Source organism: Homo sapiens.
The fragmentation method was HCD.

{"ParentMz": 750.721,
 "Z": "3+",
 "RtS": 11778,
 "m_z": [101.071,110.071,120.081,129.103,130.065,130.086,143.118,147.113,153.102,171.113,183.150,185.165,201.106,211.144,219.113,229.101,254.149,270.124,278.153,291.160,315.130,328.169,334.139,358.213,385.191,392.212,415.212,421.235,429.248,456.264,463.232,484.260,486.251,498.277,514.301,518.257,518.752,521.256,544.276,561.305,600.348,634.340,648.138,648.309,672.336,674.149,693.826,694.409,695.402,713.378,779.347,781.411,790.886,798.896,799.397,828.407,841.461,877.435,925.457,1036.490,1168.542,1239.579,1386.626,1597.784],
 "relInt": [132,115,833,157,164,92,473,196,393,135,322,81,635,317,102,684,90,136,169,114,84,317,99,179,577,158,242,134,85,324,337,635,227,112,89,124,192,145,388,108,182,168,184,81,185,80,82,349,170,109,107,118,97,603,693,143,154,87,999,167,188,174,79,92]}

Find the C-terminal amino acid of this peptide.
K (lysine).

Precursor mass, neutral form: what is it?
(m/z − 1.00728) × 3 = 2249.141 Da.

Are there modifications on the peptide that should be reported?
The answer is no.

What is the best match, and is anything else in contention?
* GIPMVGVPLFADQPDNIAHMK	99%

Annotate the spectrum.
y(1) +K 147.11
y(2) +M 278.15
y(3) +H 415.21
y(4) +A 486.25
y(6) +NI 713.38
y(7) +D 828.41
y(8) +P 925.46
y(8)²⁺ 463.23
y(10) +DQ 1168.54
y(11) +A 1239.58
y(12)²⁺ +F 693.83
y(14)²⁺ +PL 798.90
b(2) +GI 171.11
b(5) +PMV 498.28
y(1)-H2O 129.10
y(1)-NH3 130.09
y(9)-NH3 1036.49
y(9)-H2O²⁺ 518.26
y(9)-NH3²⁺ 518.75
b(2)-H2O 153.10
a(2) 143.12
internal IP-CO 183.15
internal PM-CO 201.11
internal IP 211.14
internal FA 219.11
internal PM 229.10
internal GVP 254.15
internal ADQ 315.13
internal PMV 328.17
internal FAD 334.14
internal PLF 358.21
internal PMVG 385.19
internal PLFA 429.25
internal PMVGV 484.26
internal PLFAD 544.28
internal PDNIAH 648.31
internal PLFADQ 672.34
imm. Q 101.07
imm. H 110.07
imm. F 120.08
y(14)²⁺ M+1 799.40

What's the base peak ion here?
It is y(8) at m/z 925.457: the last 8 residues (PDNIAHMK), charge 1+.

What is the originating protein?
UDP-glucuronosyltransferase 2B4 (UGT2B4, P06133), residues 387 to 407.

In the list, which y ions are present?
y1, y2, y3, y4, y6, y7, y8, y10, y11, y12 and y14.